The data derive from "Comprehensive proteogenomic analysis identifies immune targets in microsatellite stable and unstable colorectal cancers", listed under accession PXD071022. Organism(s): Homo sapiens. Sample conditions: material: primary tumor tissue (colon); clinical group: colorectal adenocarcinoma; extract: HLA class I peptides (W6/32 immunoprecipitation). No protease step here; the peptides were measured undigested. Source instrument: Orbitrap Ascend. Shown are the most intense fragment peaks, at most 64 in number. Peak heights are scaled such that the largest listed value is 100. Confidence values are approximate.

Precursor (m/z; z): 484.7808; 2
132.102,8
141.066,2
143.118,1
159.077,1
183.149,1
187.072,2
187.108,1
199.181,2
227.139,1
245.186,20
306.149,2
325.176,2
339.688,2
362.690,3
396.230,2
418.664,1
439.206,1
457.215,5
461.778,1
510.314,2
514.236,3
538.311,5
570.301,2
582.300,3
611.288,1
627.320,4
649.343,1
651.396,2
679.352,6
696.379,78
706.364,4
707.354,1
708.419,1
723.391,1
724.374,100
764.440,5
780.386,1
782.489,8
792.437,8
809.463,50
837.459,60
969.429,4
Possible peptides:
1. GENRGPILL	high
Precursor mass error: +2.0 ppm
Share of listed intensity explained: 85%
Bond coverage: 6 of 8
Protein: Probable ATP-dependent RNA helicase DDX56 (DDX56, Q9NY93)
Position in protein: 406-414
Protein's organism: Homo sapiens
Precursor neutral mass: 967.547 Da
Order not fixed by the main ion series: G1-E2, N3-R4
Identified fragments: 132.102 y1+, 245.186 y2+, 782.489 y7+, 187.072 b2+, 457.215 b4+, 514.236 b5+, 611.288 b6+, 306.149 b6++, 724.374 b7+, 362.690 b7++, 837.459 b8+, 439.206 b4-H2O+, 706.364 b7-H2O+, 707.354 b7-NH3+, 159.077 a2+, 696.379 a7+, 809.463 a8+